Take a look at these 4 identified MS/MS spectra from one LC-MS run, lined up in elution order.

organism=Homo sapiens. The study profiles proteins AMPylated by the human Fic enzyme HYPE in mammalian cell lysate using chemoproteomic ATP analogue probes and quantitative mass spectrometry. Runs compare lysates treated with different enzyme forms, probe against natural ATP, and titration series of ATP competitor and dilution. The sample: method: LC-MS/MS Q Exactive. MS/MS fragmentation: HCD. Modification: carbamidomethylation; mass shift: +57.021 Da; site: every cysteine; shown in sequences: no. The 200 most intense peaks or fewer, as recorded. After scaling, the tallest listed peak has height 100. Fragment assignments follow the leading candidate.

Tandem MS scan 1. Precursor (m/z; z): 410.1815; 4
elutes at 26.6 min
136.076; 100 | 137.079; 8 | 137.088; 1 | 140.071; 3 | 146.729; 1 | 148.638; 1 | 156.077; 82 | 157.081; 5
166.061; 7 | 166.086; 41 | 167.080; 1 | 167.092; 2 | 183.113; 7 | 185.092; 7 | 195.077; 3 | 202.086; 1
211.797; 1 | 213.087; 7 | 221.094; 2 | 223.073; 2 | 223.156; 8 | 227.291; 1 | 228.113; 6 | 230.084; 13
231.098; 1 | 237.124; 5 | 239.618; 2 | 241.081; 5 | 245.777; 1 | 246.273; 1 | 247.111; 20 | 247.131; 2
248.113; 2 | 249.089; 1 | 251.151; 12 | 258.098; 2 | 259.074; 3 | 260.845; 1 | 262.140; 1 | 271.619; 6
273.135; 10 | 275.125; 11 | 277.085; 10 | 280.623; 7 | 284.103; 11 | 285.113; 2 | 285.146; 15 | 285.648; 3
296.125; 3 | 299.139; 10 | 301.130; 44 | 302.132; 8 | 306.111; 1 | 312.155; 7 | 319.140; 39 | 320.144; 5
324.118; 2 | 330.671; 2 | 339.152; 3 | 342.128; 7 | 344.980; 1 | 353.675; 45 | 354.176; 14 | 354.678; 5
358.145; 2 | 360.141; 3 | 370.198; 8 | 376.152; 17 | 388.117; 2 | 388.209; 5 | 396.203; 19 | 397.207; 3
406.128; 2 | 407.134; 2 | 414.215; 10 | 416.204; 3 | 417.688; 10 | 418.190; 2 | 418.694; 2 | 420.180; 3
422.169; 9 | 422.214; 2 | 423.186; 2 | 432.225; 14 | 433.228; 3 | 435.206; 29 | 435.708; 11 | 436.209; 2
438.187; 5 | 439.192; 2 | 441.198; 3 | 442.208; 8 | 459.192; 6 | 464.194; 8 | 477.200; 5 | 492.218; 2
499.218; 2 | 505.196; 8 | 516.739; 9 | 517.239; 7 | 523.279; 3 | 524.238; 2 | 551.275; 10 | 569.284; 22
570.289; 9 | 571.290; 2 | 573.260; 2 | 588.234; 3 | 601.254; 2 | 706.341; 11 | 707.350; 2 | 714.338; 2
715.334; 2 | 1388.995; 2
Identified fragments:
136.076	imm. Y
137.079	imm. Y 13C
156.077	y1
157.081	y1 13C
183.113	b2-CH4SO
213.087	internal ET-H2O
223.156	internal HI-CO
231.098	internal ET
247.111	b2
247.131	internal HH-CO
248.113	b2 13C
249.089	internal M(ox)E-CO
251.151	internal HI
259.074	internal M(ox)E-H2O
275.125	internal HH
277.085	internal M(ox)E
285.146	y4++
285.648	y4++ 13C
301.130	y2-H2O
302.132	y2-H2O 13C
312.155	b3-CH4SO
319.140	y2
320.144	y2 13C
342.128	internal EET-H2O
353.675	y5++
354.176	y5++ 13C
354.678	y5++ 13C2
358.145	b3-H2O
360.141	internal EET
376.152	b3
388.117	internal M(ox)EE-H2O
388.209	internal HHI
406.128	internal M(ox)EE
414.215	y3-H2O
432.225	y3
433.228	y3 13C
435.206	y6++
435.708	y6++ 13C
436.209	y6++ 13C2
438.187	internal YHH
439.192	internal YHH 13C
441.198	b4-CH4SO
464.194	internal YYH
477.200	a4
505.196	b4
516.739	y7++
517.239	y7++ 13C
551.275	y4-H2O
569.284	y4
570.289	y4 13C
571.290	y4 13C2
588.234	b5-H2O
601.254	internal YYHH
706.341	y5
707.350	y5 13C
Peptide call: VM(ox)EETYYHHIYH
Match probability: 0.99
Alternative assignments: none close
Modified residues: oxidation on M2 | Precursor mass error: -0.7 ppm

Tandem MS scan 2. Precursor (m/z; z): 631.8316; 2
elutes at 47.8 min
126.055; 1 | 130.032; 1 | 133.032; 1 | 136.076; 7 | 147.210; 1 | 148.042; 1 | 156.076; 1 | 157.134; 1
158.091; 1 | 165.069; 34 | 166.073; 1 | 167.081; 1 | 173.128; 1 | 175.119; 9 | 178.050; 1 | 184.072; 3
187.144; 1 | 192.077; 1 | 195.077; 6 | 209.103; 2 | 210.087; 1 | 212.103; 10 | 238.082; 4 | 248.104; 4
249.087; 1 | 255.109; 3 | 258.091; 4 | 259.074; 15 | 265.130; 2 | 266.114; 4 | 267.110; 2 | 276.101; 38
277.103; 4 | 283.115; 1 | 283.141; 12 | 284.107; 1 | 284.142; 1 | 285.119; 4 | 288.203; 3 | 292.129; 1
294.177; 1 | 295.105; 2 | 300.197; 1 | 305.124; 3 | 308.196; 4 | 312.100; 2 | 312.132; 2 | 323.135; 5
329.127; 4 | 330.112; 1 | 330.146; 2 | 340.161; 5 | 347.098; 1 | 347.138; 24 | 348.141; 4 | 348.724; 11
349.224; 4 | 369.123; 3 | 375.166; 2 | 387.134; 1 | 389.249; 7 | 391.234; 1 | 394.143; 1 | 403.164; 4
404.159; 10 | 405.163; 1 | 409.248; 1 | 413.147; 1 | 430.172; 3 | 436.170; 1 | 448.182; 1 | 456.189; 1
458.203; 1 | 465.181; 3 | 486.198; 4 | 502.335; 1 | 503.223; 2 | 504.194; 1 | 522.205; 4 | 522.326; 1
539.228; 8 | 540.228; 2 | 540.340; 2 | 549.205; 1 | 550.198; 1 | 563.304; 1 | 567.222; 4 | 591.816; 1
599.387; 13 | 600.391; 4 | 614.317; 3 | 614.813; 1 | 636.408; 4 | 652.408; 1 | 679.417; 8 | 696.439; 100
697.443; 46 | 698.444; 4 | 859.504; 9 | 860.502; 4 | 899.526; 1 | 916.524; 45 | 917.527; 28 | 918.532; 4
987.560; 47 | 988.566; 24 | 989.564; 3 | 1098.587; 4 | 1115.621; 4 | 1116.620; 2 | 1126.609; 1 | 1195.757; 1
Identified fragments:
136.076	imm. Y
158.091	y1-NH3
175.119	y1
212.103	b2-CH4SO
248.104	a2
258.091	b2-H2O
259.074	b2-NH3
276.101	b2
277.103	b2 13C
283.141	b3-CH4SO
284.142	b3-CH4SO 13C
288.203	y2
292.129	internal AGY
300.197	y5++
308.196	internal PPI
329.127	b3-H2O
330.112	b3-NH3
340.161	b4-CH4SO
347.138	b3
348.141	b3 13C
348.724	y6++
349.224	y6++ 13C
387.134	b4-NH3
389.249	y3
404.159	b4
405.163	b4 13C
502.335	y4
503.223	b5-CH4SO
522.326	internal PPITI
539.228	a5
540.228	a5 13C
550.198	b5-NH3
567.222	b5
599.387	y5
600.391	y5 13C
679.417	y6-NH3
696.439	y6
697.443	y6 13C
698.444	y6 13C2
859.504	y7
860.502	y7 13C
916.524	y8
917.527	y8 13C
918.532	y8 13C2
987.560	y9
988.566	y9 13C
989.564	y9 13C2
1098.587	y10-NH3
1115.621	y10
1116.620	y10 13C
Peptide call: M(ox)QAGYPPITIR
Match probability: 0.99
Alternative assignments: none close
Modified residues: oxidation on M1 | Precursor mass error: -0.2 ppm

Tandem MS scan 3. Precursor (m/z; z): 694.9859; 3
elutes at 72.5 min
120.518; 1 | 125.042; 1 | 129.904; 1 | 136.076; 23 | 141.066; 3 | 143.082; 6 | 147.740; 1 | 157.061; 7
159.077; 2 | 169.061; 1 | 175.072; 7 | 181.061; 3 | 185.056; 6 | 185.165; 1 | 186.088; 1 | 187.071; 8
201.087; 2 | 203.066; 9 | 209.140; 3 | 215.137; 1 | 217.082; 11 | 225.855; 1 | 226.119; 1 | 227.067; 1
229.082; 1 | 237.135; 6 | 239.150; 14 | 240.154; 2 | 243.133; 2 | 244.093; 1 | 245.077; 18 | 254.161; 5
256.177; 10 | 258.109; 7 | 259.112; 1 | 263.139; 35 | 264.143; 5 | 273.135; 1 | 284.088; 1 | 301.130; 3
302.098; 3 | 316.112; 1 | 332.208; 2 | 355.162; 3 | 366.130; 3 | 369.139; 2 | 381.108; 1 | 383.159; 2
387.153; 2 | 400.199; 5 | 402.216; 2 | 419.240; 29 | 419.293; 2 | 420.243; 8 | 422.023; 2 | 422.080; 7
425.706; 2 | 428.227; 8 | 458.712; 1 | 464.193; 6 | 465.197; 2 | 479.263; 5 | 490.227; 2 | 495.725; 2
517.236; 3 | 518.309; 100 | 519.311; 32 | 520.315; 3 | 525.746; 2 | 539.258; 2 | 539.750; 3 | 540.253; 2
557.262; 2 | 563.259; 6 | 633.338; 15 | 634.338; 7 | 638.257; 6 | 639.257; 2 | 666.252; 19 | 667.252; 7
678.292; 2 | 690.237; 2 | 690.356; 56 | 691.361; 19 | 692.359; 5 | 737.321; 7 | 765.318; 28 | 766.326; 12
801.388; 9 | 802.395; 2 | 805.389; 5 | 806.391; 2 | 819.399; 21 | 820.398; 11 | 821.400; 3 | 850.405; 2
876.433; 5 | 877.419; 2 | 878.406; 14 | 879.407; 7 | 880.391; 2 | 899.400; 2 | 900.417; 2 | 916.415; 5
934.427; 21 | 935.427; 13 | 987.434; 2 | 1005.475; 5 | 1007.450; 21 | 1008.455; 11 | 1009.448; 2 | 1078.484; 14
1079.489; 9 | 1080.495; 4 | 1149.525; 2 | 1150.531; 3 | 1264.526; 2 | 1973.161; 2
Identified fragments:
136.076	imm. Y
143.082	internal AA
159.077	internal AN(deam)-CO
175.072	a2
185.056	b2-H2O
187.071	internal AN(deam)
201.087	internal EA
203.066	b2
209.140	internal HV-CO
215.137	internal LE-CO
217.082	internal N(deam)E-CO
227.067	internal N(deam)E-H2O
237.135	internal HV
243.133	internal LE
245.077	internal N(deam)E
254.161	internal RP
256.177	internal VR
258.109	internal AAN(deam)
259.112	internal AAN(deam) 13C
263.139	y2
264.143	y2 13C
273.135	internal YH-CO
284.088	internal N(deam)EG-H2O
301.130	internal YH
302.098	internal N(deam)EG
316.112	internal AN(deam)E
366.130	b3
383.159	b6++
387.153	internal EAAN(deam)
400.199	internal YHV
402.216	y3-NH3
419.240	y3
420.243	y3 13C
428.227	internal GDVR
458.712	y8-H2O++
464.193	internal YYH
465.197	internal YYH 13C
479.263	internal HVLE
518.309	y4
519.311	y4 13C
520.315	y4 13C2
539.750	b9++
540.253	b9++ 13C
563.259	internal YYHV
633.338	y5
634.338	y5 13C
638.257	a5
639.257	a5 13C
666.252	b5
667.252	b5 13C
690.356	y6
691.361	y6 13C
692.359	y6 13C2
737.321	a6
765.318	b6
766.326	b6 13C
801.388	y7-H2O
802.395	y7-H2O 13C
819.399	y7
820.398	y7 13C
821.400	y7 13C2
850.405	y15-H2O++
878.406	b7
879.407	b7 13C
916.415	y8-H2O
934.427	y8
935.427	y8 13C
1005.475	y9
1007.450	b8
1008.455	b8 13C
1078.484	b9
1079.489	b9 13C
1080.495	b9 13C2
1149.525	b10
1150.531	b10 13C
Peptide call: SDYYHVLEAAN(deam)EGDVRPF
Match probability: 0.99
Alternative assignments: none close
Modified residues: deamidation on N11 | Precursor mass error: +1.4 ppm

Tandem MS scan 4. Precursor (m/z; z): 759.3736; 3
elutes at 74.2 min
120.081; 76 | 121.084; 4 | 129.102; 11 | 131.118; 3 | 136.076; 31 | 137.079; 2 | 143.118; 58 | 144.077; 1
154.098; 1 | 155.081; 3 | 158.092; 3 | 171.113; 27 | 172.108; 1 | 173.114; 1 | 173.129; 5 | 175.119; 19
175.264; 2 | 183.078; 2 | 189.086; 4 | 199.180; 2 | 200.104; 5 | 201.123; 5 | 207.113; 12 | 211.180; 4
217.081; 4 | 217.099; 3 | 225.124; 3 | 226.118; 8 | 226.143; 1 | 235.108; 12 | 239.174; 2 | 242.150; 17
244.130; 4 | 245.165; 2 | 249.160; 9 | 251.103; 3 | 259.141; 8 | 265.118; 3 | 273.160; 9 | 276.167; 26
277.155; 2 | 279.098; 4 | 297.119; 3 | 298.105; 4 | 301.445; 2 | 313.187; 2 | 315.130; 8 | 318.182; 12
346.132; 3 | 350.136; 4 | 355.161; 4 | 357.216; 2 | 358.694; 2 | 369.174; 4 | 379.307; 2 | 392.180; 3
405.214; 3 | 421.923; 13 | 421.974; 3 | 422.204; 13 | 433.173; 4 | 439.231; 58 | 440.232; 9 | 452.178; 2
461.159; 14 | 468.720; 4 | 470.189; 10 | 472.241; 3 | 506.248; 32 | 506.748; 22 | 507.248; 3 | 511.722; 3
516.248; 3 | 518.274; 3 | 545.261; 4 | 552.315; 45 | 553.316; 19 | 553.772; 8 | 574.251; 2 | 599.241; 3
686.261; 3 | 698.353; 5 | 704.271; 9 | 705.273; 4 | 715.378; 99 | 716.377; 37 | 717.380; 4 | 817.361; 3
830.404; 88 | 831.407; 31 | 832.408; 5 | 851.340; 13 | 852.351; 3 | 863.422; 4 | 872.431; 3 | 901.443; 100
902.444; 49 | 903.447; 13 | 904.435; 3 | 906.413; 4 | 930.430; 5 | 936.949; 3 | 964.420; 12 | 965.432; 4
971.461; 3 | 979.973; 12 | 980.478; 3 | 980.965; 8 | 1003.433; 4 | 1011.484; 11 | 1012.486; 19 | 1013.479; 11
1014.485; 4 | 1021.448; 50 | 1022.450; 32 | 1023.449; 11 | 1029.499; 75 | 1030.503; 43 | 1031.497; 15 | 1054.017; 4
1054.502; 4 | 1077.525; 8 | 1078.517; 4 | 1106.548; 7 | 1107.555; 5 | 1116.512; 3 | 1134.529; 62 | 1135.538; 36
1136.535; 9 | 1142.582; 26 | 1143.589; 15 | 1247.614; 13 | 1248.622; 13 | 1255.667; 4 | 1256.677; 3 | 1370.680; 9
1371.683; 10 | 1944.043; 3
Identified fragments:
120.081	imm. F
121.084	imm. F 13C
136.076	imm. Y
137.079	imm. Y 13C
143.118	a2
158.092	y1-NH3
171.113	b2
172.108	internal QA-CO
175.119	y1
189.086	internal SE-CO
200.104	internal QA
207.113	internal FS-CO
217.081	internal SE
217.099	internal FS-H2O
235.108	internal FS
242.150	internal IQ
244.130	internal DK
249.160	internal YL-CO
251.103	internal DY-CO
259.141	y2-NH3
265.118	internal YT
276.167	y2
277.155	internal YL
279.098	internal DY
313.187	internal IQA
315.130	internal QAD
318.182	b3
350.136	internal ADY
357.216	internal KDI
392.180	internal DYL
405.214	b4
422.204	y3-NH3
439.231	y3
440.232	y3 13C
472.241	internal DKDI
506.248	y8-H2O++
506.748	y8-H2O++ 13C
507.248	y8-H2O++ 13C2
516.248	b5-H2O
552.315	y4
553.316	y4 13C
698.353	y5-NH3
715.378	y5
716.377	y5 13C
717.380	y5 13C2
830.404	y6
831.407	y6 13C
832.408	y6 13C2
863.422	y14-NH3++
901.443	y7
902.444	y7 13C
903.447	y7 13C2
906.413	b8
971.461	y16-NH3++
979.973	y16++
980.478	y16++ 13C
1003.433	b9-H2O
1011.484	y8-H2O
1021.448	b9
1022.450	b9 13C
1023.449	b9 13C2
1029.499	y8
1030.503	y8 13C
1116.512	b10-H2O
1134.529	b10
1135.538	b10 13C
1136.535	b10 13C2
1142.582	y9
1143.589	y9 13C
1247.614	b11
1248.622	b11 13C
1255.667	y10
1256.677	y10 13C
Peptide call: GIFSEEDKDIIQADYLYTR
Match probability: 0.99
Alternative assignments: none close
Modified residues: none | Precursor mass error: -0.8 ppm